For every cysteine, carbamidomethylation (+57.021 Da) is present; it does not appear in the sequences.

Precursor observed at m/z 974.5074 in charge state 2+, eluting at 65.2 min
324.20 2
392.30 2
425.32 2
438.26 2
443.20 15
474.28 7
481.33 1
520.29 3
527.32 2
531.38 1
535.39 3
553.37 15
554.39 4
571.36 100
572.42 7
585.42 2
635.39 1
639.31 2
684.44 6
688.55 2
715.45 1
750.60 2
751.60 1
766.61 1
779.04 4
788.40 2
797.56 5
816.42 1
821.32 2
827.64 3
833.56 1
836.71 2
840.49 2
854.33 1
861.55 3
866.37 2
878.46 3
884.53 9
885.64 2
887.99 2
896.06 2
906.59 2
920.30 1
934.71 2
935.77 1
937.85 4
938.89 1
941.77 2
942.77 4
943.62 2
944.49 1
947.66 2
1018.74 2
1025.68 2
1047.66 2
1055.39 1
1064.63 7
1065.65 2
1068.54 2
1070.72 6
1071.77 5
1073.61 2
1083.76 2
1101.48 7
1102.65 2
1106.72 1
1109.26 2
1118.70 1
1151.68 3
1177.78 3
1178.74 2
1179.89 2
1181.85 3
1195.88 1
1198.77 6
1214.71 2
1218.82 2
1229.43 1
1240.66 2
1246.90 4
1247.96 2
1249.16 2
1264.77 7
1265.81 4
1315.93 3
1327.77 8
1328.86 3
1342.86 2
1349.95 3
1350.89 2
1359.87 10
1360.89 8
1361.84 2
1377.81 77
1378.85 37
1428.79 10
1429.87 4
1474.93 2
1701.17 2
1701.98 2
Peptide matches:
1. YLDKTEQWSLLPPETK [near certain]
Mods: none | Molecular formula: C90H138N20O28 | Theoretical neutral mass: 1946.9989 Da | Mass error: +0.7 ppm | Cleavages seen: 11 of 15 | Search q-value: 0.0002 | Observed mass: 1947.000 Da | Order not shown by the fragments: Y1-L2, P13-K16
Fragment matches:
  474.28 y4
  571.36 y5 +P
  684.44 y6 +L
  797.56 y7 +L
  884.53 y8 +S
  443.20 y8²⁺
  1070.72 y9 +W
  1198.77 y10 +Q
  1327.77 y11 +E
  1428.79 y12 +T
  779.04 y13²⁺ +K
  836.71 y14²⁺ +D
  520.29 b4
  878.46 b7 +TEQ
  1064.63 b8 +W
  1151.68 b9 +S
  1264.77 b10 +L
  1377.81 b11 +L
  1474.93 b12 +P
  553.37 y5-H2O
  861.55 b7-NH3
  1359.87 b11-H2O
  572.42 y5 13C
  885.64 y8 13C
  1065.65 b8 13C
  1071.77 y9 13C
  1265.81 b10 13C
  1328.86 y11 13C
  1360.89 b11-H2O 13C
  1378.85 b11 13C
  1429.87 y12 13C

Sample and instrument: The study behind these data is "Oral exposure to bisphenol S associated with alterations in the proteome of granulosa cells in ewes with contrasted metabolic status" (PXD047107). The specimen is from Ovis aries. The study examines how chronic oral bisphenol S exposure (0 or 50 µg/kg/day) affects the granulosa cell proteome of ewes on restricted or well-fed diets, in a 2x2 design with 4 pooled biological replicates per group. Recorded for this sample: strain: Ile-de-France; material: granulosa cells from preovulatory follicles; fraction: gel band 1. Proteins were cut into peptides with trypsin. Instrument used: LTQ Orbitrap Velos. MS2 resolution: low (0.5 m/z tolerance).